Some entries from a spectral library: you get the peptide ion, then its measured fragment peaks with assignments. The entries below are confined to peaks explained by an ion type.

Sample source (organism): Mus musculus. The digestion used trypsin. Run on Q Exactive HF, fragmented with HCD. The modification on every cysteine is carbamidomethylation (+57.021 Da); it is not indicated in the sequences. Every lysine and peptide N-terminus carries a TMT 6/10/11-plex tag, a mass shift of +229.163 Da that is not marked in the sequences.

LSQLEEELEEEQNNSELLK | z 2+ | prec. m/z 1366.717
230.170[100.0] (intact tag)
259.092[7.0] (int. EE)
315.259[15.7] (a1)
343.254[27.7] (b1)
376.275[53.4] (y1)
402.291[4.0] (a2)
430.286[16.5] (b2)
489.360[24.5] (y2)
530.350[10.2] (a3)
540.335[5.4] (b3-H2O)
558.345[34.3] (b3)
602.444[19.8] (y3)
643.435[7.5] (a4)
671.428[18.8] (b4)
731.486[7.3] (y4)
772.474[5.1] (a5)
800.471[25.1] (b5)
818.519[10.1] (y5)
901.517[4.9] (a6)
929.514[20.7] (b6)
932.561[8.9] (y6)
1030.561[7.7] (a7)
1046.603[8.4] (y7)
1058.556[26.6] (b7)
1171.640[8.7] (b8)
1174.661[5.9] (y8)
1300.683[14.2] (b9)
1303.703[4.3] (y9)
1429.726[6.3] (b10)
Confidence: high

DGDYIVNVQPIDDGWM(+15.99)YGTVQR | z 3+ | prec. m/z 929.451
101.071[8.1] (Imm-Q)
136.076[11.2] (Imm-Y)
159.092[6.6] (Imm-W)
175.119[19.8] (y1)
186.124[14.8] (int. VN-CO)
214.119[23.2] (int. VN)
230.170[34.0] (intact tag)
303.177[6.3] (y2)
326.171[6.3] (int. PID)
345.197[5.3] (b1)
402.246[6.4] (y3)
517.246[65.0] (b3)
560.315[11.0] (y5)
652.314[8.9] (a4)
680.309[91.4] (b4)
723.379[14.5] (y6)
765.398[21.6] (a5)
793.393[100.0] (b5)
806.416[10.8] (y7-CH4SO)
864.466[5.7] (a6)
892.461[41.0] (b6)
978.508[6.4] (a7)
1006.504[46.2] (b7)
1049.516[33.3] (y9-CH4SO)
1105.573[10.3] (b8)
1113.515[5.9] (y9)
1164.544[15.3] (y10-CH4SO)
1233.631[5.0] (b9)
1279.570[13.7] (y11-CH4SO)
1489.707[29.7] (y13-CH4SO)
Confidence: high

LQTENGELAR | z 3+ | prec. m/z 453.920
101.071[8.3] (Imm-Q)
102.055[54.3] (Imm-E)
158.092[17.2] (y1-NH3)
172.072[11.8] (int. NG)
175.119[62.1] (y1)
187.071[8.8] (int. GE)
229.130[18.5] (y2-NH3)
230.170[55.8] (intact tag)
246.156[35.1] (y2)
300.155[6.7] (int. GEL)
301.114[14.8] (int. ENG)
315.259[34.0] (a1)
342.213[10.3] (y3-NH3)
343.254[100.0] (b1)
359.240[54.2] (y3)
443.318[12.9] (a2)
470.272[6.4] (y4-H2O)
471.313[80.4] (b2)
488.283[10.1] (y4)
544.366[14.5] (a3)
545.304[34.2] (y5)
554.350[30.7] (b3-H2O)
572.361[29.0] (b3)
642.321[21.8] (y6-NH3)
659.347[42.7] (y6)
673.409[7.9] (a4)
701.404[14.0] (b4)
Confidence: high

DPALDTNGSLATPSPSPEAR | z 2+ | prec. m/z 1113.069
169.097[6.5] (int. PA)
175.119[19.1] (y1)
227.103[4.1] (int. PE)
230.170[29.4] (intact tag)
246.156[20.3] (y2)
345.197[100.0] (b1)
397.208[5.8] (int. PALD)
442.250[8.7] (b2)
455.225[14.0] (y4-NH3)
472.252[9.1] (y4)
485.292[10.6] (a3)
513.287[21.2] (b3)
598.376[7.4] (a4)
626.371[13.1] (b4)
639.309[7.0] (y6-NH3)
656.336[10.1] (y6)
741.398[32.6] (b5)
823.394[5.3] (y8-NH3)
840.421[29.7] (y8)
842.444[4.7] (b6)
941.468[11.5] (y9)
956.487[4.8] (b7)
1012.505[8.9] (y10)
1100.544[8.4] (b9)
1104.557[4.5] (precursor-NH3++)
1125.591[5.1] (y11)
1212.620[3.9] (y12)
1213.627[7.2] (b10)
1269.643[11.3] (y13)
1284.663[7.3] (b11)
1383.684[8.6] (y14)
1385.712[4.6] (b12)
1484.733[31.7] (y15)
1599.756[10.6] (y16)
1712.846[4.8] (y17)
1880.934[18.1] (y19)
Confidence: high

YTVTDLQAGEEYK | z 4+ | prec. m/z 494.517
101.071[13.1] (Imm-Q)
102.055[19.7] (Imm-E)
136.076[54.4] (Imm-Y)
187.071[15.0] (int. GE)
201.123[11.4] (int. TV)
217.082[8.8] (int. TD)
230.170[45.1] (intact tag)
242.150[7.7] (int. LQ)
365.238[8.9] (a1)
376.276[100.0] (y1)
393.233[27.6] (b1)
466.286[9.8] (a2)
476.271[12.4] (b2-H2O)
539.339[38.8] (y2)
565.355[6.1] (a3)
593.350[24.1] (b3)
650.371[7.9] (y3-H2O)
668.382[12.2] (y3)
694.398[5.9] (b4)
791.413[6.3] (b5-H2O)
809.424[54.8] (b5)
854.446[11.6] (y5)
922.507[6.3] (b6)
925.482[7.0] (y6)
Confidence: high